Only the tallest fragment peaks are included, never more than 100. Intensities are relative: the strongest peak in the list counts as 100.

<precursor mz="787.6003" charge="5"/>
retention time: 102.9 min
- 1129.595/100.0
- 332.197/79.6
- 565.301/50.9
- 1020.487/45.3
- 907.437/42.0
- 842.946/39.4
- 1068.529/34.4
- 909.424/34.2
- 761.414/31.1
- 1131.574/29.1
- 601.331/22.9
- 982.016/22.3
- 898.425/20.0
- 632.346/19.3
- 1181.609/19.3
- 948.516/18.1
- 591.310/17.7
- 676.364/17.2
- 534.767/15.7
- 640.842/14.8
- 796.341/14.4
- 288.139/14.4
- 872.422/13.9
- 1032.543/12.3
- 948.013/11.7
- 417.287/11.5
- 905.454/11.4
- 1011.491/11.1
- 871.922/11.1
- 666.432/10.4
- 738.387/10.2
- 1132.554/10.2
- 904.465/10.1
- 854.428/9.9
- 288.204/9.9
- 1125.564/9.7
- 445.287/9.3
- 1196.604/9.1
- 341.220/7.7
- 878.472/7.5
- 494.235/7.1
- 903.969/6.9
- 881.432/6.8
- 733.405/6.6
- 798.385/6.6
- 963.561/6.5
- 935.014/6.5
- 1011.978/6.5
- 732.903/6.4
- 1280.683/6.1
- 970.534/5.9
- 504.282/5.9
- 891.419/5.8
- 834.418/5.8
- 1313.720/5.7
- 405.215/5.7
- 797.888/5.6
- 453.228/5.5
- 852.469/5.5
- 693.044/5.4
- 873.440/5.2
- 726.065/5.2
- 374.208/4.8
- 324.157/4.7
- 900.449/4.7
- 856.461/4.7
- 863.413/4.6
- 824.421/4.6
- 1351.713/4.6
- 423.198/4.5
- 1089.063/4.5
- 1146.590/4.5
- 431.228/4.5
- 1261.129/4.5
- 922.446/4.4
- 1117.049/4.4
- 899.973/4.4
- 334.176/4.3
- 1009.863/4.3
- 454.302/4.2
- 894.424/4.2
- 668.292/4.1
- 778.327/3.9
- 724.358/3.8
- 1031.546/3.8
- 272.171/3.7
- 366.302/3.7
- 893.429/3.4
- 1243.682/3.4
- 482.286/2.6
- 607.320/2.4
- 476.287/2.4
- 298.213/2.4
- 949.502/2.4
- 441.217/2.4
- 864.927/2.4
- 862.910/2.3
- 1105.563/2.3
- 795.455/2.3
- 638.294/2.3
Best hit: EIC[+57.0215]HQAGIPVAGGHSIDAPEPIYGLAVIGLC[+57.0215]HPSELR (99%)
PTMs: carbamidomethylation on C3 and carbamidomethylation on C31; Elemental formula: C173H273N49O52S2; Intensity explained: 49%; Bond coverage: 18 of 36; Stretches of unproven order: E1-Q5, A6-G7, P9-D17, P19-E20, P21-I22, G29-L30, S34-E35, L36-R37
Annotation: 288.204 -> y2 +LR, 504.282 -> y4 +SE, 601.331 -> y5 +P, 738.387 -> y6 +H, 898.425 -> y7 +C[+57.0215], 1068.529 -> y9 +GL, 534.767 -> y9++, 1181.609 -> y10 +I, 591.310 -> y10++, 1280.683 -> y11 +V, 640.842 -> y11++, 1351.713 -> y12 +A, 676.364 -> y12++, 732.903 -> y13++ +L, 761.414 -> y14++ +G, 842.946 -> y15++ +Y, 948.013 -> y17++ +PI, 632.346 -> y17+++, 668.292 -> b5, 796.341 -> b7 +AG, 909.424 -> b8 +I, 871.922 -> b17++, 907.437 -> b18++ +A, 1020.487 -> b20++ +PE, 1125.564 -> b22++ +PI, 778.327 -> b7-H2O, 891.419 -> b8-H2O, 862.910 -> b17-H2O++, 863.413 -> b17-NH3++, 1011.978 -> b20-NH3++, 1117.049 -> b22-NH3++, 881.432 -> a8, 324.157 -> int. PEP, 334.176 -> int. IYG, 341.220 -> int. GLAV, 374.208 -> int. PIY, 405.215 -> int. YGLA, 431.228 -> int. PIYG, 733.405 -> y13++ M+1, 872.422 -> b17++ M+1, 948.516 -> y17++ M+1
Probably mixed in: FLALPPEVLQTSMK, 2+, precursor 787.44. Ions: 332.197 -> b3, 1032.543 -> y9, 1129.595 -> y10, 1313.720 -> y12

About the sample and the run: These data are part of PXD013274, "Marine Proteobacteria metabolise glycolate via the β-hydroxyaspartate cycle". Organism(s): Paracoccus denitrificans PD1222. Recorded for this sample: strain: PD1222; material: cells; time: mid-exponential phase; extract: SDS lysate, tryptic peptides (SP3). The digestion used trypsin. For these measurements the instrument was Q Exactive.